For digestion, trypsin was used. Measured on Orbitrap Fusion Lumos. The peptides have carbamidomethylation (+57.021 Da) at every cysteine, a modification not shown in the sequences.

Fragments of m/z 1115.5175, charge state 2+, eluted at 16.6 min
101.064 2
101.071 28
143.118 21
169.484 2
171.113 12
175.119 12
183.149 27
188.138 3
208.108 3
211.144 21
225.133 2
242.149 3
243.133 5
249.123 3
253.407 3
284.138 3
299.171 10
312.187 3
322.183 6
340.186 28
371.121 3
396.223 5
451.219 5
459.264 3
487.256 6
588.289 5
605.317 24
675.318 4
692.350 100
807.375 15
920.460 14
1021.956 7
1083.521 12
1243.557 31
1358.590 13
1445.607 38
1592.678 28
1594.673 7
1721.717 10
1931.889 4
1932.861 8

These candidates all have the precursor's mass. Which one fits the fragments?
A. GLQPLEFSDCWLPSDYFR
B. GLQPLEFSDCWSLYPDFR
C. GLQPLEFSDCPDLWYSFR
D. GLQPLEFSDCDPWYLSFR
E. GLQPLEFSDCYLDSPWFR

(E)
How many b and y ions match? 12 for A, 12 for B, 12 for C, 12 for D and 15 for E.

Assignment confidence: very high, 99%
Assigned peaks: 692.350 is y5, 1445.607 is y11, 1243.557 is y9, 1592.678 is y12, 101.071 is immonium Q, 340.186 is int PLE, 183.149 is int PL-28, 605.317 is y4, 143.118 is a2, 211.144 is int PL, 807.375 is y6, 920.460 is y7, 1358.590 is y10, 171.113 is b2, 1083.521 is y8, 175.119 is y1, 1721.717 is y13, 299.171 is b3, 1021.956 is y16-17^2, 322.183 is y2, 487.256 is int PLEF, 243.133 is int LE, 588.289 is y4-17, 396.223 is b4, 675.318 is y5-17, 284.138 is int PW, 242.149 is int LQ